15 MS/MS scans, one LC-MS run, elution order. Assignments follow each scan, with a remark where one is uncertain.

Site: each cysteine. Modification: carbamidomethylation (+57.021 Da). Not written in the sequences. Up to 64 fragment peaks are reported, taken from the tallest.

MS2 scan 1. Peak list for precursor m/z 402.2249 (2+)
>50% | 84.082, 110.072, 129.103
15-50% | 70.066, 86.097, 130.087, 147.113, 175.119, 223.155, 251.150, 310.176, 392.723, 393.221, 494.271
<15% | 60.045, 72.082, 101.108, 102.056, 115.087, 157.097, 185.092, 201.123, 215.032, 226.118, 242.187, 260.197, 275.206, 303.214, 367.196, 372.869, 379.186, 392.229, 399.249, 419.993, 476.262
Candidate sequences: no reliable match
Neutral mass: 802.435 Da

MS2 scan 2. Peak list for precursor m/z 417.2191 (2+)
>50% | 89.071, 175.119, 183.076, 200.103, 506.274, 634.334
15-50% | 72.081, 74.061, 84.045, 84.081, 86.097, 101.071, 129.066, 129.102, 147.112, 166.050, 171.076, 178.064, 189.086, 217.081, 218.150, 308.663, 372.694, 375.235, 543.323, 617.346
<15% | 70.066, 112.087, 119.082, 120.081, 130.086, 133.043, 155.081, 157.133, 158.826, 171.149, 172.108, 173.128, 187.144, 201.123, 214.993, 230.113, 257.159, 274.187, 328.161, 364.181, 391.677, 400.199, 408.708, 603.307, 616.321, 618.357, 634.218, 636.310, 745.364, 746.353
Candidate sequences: no reliable match
Neutral mass: 832.424 Da

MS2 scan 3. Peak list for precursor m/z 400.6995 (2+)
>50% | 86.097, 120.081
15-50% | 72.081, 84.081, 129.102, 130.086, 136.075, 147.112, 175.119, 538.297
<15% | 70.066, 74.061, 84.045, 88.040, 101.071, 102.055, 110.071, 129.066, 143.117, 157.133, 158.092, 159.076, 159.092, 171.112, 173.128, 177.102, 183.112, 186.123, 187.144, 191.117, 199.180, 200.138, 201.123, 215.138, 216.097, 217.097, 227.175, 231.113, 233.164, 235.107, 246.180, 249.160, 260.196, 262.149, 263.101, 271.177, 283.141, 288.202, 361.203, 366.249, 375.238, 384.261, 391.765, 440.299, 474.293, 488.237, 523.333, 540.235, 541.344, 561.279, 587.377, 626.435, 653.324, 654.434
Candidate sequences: {"QSPEPSR": 0.35}
Neutral mass: 799.384 Da
Peaks accounted for:
mz,ion
70.066,imm P
84.045,imm E-H2O
101.071,a1
102.055,imm E
158.092,y1-NH3
175.119,y1
216.097,b2
262.149,y2
488.237,y4

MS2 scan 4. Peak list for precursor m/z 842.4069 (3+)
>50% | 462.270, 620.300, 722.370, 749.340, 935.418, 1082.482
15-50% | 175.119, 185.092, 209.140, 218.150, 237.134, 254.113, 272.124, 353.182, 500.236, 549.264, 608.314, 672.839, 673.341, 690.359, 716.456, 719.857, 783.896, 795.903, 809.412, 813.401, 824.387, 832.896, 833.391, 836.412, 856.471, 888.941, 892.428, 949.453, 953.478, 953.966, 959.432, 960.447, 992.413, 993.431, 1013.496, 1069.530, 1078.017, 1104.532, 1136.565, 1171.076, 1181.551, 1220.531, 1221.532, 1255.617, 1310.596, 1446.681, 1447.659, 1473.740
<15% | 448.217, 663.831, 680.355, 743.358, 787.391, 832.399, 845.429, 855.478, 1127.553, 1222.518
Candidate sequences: no reliable match
Neutral mass: 2524.199 Da

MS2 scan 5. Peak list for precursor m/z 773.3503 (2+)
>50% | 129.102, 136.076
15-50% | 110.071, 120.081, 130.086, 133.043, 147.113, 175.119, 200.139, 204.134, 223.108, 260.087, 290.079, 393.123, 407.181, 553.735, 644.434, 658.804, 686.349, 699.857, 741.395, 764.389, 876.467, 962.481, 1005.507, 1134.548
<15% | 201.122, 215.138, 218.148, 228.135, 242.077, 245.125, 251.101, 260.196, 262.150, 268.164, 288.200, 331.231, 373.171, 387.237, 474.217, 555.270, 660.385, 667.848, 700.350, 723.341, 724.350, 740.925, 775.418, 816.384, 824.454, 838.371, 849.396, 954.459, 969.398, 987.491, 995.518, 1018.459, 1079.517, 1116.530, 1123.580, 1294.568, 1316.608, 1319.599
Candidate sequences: not identified
Neutral mass: 1544.686 Da

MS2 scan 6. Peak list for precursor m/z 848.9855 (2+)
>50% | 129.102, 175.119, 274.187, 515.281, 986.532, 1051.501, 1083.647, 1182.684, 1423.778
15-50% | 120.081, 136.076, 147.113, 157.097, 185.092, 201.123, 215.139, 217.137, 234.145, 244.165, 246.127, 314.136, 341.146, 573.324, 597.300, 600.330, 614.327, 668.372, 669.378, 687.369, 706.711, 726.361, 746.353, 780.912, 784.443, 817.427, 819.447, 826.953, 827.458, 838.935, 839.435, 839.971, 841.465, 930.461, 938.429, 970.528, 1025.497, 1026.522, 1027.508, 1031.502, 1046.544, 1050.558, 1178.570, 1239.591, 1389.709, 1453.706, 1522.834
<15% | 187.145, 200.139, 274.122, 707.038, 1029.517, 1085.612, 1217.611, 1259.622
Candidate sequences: unidentified
Neutral mass: 1695.956 Da

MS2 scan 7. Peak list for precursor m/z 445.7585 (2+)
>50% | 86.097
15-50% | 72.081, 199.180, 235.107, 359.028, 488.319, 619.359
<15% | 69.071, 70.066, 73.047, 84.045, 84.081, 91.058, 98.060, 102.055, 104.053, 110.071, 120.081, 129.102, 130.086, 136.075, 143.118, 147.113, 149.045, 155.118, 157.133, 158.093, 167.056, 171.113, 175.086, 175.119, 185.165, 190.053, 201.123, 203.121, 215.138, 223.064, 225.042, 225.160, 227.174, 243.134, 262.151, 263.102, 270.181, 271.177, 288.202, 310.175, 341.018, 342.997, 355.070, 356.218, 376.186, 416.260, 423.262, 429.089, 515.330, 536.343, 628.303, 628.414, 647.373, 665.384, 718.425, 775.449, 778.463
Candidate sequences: {"DFLVQIR": 0.65}
Neutral mass: 889.502 Da
Peaks accounted for:
mz,ion
72.081,imm V
84.045,imm Q-NH3
86.097,imm L/I
120.081,imm F
158.093,y1-NH3
175.119,y1
235.107,a2
263.102,b2
271.177,y2-NH3
288.202,y2
376.186,b3
416.260,y3
515.330,y4
628.414,y5

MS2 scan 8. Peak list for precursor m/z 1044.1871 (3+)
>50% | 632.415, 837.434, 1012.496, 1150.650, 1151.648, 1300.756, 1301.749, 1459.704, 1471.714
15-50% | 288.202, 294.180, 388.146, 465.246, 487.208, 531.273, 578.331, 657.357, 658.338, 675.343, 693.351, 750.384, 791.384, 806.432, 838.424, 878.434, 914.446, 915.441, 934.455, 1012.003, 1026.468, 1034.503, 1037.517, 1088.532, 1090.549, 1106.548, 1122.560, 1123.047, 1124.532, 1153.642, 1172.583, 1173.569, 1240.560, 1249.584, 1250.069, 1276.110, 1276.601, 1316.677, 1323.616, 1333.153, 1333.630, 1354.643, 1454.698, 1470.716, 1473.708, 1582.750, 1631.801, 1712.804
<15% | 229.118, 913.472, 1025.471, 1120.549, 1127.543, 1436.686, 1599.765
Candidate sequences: no confident match
Neutral mass: 3129.539 Da

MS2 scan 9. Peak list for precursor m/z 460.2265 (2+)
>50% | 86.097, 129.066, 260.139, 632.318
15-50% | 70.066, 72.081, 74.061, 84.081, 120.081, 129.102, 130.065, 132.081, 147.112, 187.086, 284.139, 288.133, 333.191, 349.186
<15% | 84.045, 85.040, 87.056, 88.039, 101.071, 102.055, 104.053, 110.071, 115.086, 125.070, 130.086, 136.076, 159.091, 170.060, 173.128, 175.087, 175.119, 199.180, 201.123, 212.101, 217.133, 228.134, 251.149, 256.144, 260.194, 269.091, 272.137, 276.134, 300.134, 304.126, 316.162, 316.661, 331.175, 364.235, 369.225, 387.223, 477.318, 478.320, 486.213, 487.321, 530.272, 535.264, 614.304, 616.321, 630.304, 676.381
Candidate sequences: unidentified
Neutral mass: 918.438 Da

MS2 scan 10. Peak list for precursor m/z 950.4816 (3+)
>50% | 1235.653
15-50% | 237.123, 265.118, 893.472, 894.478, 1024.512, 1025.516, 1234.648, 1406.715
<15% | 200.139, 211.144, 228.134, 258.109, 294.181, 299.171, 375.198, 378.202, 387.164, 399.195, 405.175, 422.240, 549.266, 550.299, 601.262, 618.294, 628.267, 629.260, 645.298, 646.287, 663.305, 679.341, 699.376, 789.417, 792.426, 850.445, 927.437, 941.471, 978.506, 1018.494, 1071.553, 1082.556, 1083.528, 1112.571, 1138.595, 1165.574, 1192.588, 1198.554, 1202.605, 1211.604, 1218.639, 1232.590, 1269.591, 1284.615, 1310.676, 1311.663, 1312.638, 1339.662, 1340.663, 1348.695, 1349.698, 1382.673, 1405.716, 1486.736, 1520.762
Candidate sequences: unidentified
Neutral mass: 2848.423 Da
Some peaks fit a peptide that may have been co-isolated: TYLNGNPIMTIEQGAFK, 2+, precursor 948.98. Ions: b2 265.118, y2 294.181, b3 378.202, y4 422.240, b5 549.266, y5 550.299, b6 663.305, y6 679.341, y7 792.426, y8 893.472, y9 1024.512, y11 1234.648, y12 1348.695, y13 1405.716

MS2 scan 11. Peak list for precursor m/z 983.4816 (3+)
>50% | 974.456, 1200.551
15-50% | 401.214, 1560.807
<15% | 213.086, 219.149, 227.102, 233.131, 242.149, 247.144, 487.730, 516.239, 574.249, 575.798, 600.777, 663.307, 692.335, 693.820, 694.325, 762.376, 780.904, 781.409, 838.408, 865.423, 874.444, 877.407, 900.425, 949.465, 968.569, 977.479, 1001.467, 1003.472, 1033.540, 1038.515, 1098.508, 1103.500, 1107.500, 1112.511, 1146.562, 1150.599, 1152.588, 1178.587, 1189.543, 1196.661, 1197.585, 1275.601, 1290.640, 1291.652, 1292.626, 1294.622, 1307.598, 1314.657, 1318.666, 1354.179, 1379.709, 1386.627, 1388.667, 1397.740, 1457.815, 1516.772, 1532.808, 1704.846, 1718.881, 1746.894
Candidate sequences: no reliable match
Neutral mass: 2947.423 Da

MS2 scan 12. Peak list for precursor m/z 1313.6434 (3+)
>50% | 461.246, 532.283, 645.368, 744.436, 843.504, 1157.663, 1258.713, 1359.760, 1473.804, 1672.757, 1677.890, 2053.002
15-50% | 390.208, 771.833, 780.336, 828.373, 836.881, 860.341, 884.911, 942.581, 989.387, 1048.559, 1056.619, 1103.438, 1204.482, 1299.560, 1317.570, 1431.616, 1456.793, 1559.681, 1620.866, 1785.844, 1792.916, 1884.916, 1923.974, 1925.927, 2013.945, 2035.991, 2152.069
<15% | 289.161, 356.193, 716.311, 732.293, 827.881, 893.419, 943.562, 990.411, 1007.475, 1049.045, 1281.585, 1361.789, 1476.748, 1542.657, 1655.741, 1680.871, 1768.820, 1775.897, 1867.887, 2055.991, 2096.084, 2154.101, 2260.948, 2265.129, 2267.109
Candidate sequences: unidentified
Neutral mass: 3937.908 Da

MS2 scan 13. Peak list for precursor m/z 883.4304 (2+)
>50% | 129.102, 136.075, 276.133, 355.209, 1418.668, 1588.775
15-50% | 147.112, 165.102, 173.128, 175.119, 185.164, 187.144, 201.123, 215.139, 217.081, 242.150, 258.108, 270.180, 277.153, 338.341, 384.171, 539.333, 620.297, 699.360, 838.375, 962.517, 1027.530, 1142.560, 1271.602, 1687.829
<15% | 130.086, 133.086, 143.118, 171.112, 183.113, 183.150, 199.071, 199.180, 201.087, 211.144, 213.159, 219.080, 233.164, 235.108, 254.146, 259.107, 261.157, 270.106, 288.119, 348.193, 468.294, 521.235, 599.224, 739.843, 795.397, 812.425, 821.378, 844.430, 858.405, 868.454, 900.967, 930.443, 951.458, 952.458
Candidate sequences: {"TEVFFRFQAEYSNK": 0.25, "TVEFFRFQAEYSNK": 0.05}
These differ by one swap of neighbours.
Neutral mass: 1764.846 Da
Peaks accounted for under the best match:
mz,ion
129.102,y1-H2O
130.086,y1-NH3
136.075,imm Y
147.112,y1
261.157,y2
348.193,y3
821.378,y7-H2O
1142.560,y9
1271.602,y10-H2O
1418.668,b11

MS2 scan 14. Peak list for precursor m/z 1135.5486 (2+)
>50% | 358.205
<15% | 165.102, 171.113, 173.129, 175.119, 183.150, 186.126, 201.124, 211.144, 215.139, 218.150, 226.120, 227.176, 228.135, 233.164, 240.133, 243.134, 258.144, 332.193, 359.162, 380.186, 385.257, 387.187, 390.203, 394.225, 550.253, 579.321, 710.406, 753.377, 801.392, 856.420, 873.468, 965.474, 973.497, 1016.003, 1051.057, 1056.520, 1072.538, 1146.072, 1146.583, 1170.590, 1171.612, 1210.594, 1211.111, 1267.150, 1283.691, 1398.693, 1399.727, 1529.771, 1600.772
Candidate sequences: unknown
Neutral mass: 2269.083 Da

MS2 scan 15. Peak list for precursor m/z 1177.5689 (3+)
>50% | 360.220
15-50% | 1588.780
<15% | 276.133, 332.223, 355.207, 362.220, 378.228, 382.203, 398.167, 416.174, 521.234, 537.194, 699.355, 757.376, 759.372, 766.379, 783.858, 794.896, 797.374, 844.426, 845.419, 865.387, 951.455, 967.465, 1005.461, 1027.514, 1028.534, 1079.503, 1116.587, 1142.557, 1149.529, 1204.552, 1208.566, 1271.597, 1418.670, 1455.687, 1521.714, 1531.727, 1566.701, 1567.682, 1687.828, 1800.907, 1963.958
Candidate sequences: unknown
Neutral mass: 3529.685 Da
Some peaks fit a peptide that may have been co-isolated: FQSSAVM[Oxidation]ALQEASEAYLVGLFEDTNLCAIHAK, 3+, precursor 1177.24. Ions: b2 276.133, y3 355.207, b5 521.234, b9 951.455, y10 1142.557, b11 1208.566, y11 1271.597, y12 1418.670, b15 1566.701, y14 1588.780

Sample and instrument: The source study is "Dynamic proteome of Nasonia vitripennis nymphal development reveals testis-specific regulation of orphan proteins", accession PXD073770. Sample species: Nasonia vitripennis. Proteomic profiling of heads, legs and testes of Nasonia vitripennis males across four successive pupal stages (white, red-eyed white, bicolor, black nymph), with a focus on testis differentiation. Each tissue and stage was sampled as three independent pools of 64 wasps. Digestion enzyme: trypsin. For these measurements the instrument was Q Exactive HF.